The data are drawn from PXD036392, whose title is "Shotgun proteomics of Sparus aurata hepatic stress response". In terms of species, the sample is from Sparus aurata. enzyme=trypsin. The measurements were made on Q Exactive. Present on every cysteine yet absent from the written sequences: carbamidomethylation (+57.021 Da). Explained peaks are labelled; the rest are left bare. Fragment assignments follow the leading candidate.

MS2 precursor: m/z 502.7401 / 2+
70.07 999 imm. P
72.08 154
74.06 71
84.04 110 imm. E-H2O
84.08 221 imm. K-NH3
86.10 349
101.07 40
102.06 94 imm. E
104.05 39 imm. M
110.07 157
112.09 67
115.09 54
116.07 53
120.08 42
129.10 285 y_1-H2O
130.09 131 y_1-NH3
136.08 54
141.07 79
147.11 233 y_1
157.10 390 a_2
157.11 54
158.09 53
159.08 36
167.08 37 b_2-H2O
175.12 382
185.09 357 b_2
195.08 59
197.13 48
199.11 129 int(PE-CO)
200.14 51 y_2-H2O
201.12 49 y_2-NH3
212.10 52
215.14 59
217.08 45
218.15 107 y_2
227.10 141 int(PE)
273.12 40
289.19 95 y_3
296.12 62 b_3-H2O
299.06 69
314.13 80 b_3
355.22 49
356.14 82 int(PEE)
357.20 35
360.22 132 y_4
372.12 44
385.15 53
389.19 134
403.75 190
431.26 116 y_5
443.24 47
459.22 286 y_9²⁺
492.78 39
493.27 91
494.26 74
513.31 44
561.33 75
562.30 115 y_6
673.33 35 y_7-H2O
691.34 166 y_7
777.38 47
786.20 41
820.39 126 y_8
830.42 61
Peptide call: SPEEMAAAAK (99%)
Calculated monoisotopic mass: 1003.4644 Da | Precursor error: +1.2 ppm | Bond coverage: 9 of 9 | Source protein: NADH dehydrogenase [ubiquinone] 1 beta subcomplex subunit 8, mitochondrial (NDUFB8, A0A671XY52) | Protein's organism: Sparus aurata | Precursor neutral mass: 1003.466 Da